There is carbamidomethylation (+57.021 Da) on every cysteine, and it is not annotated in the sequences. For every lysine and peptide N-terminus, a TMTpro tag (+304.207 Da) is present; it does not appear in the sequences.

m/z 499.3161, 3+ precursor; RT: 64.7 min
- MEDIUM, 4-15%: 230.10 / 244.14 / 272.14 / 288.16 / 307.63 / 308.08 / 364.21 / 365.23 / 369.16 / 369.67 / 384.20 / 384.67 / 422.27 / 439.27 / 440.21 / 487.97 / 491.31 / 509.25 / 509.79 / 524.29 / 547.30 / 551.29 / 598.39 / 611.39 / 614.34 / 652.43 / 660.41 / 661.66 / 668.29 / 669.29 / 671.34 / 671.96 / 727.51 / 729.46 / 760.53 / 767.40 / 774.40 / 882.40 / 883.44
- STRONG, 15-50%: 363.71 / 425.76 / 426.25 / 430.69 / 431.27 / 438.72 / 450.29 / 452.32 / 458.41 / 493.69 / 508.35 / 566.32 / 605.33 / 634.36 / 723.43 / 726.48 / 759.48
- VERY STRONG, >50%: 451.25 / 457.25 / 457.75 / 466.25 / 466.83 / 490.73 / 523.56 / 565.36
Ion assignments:
y1 +K	451.25
y2 +G	508.35
y3 +G	565.36
y5++ +TA	369.16
b2 +EI	547.30
b3 +I	660.41
b4 +V	759.48
b5++ +T	430.69
b6++ +A	466.25
b8++ +GG	523.56
y2-NH3	491.31
b6-H2O++	457.25
prec-H2O+++	493.69
y1 iso1	452.32
y2 iso1	509.25
y3 iso1	566.32
b4 iso1	760.53
Best candidate: EIIVTAGGK
Match probability: 0.65
Runners-up: EILVTAGGK 0.30
These differ only by I and L, which have the same mass.

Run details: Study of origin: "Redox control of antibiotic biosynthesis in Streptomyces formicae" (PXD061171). Sample species: Streptomyces formicae. Experimental condition: material: whole-cell biomass; medium: SFM agar; time: 5 days growth. The proteins had been digested by trypsin. These are CID spectra acquired on Orbitrap Eclipse. Fragment masses are of low resolution, good to about 0.5 m/z.